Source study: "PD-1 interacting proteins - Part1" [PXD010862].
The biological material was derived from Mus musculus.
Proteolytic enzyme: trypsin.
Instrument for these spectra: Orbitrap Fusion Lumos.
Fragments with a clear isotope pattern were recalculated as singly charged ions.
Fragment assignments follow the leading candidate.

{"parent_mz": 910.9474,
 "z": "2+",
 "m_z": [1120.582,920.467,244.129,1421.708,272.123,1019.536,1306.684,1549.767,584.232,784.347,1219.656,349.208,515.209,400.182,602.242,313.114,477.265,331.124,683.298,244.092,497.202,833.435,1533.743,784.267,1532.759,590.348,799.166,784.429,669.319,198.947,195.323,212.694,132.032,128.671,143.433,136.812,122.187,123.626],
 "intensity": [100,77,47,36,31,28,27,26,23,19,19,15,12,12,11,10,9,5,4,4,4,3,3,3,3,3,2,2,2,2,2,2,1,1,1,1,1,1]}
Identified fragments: {"internal QD": 244.092, "a2": 244.129, "b2": 272.123, "internal QDS-H2O": 313.114, "internal QDS": 331.124, "y3": 349.208, "b3": 400.182, "y4": 477.265, "b4-H2O": 497.202, "b4": 515.209, "b5-H2O": 584.232, "y5": 590.348, "b5": 602.242, "b6-H2O": 683.298, "b7-H2O": 784.347, "y7": 833.435, "y8": 920.467, "y9": 1019.536, "y10": 1120.582, "y11": 1219.656, "y12": 1306.684, "y13": 1421.708, "y14": 1549.767}
First choice: [+57.0215]-DVQDSVTVSNEIQTTK
Estimated probability: 55%
Lower-ranked matches: D[+57.0215]VQDSVTVSNEIQTTK [15%]; none of these [30%]
Observed mass: 1819.880 Da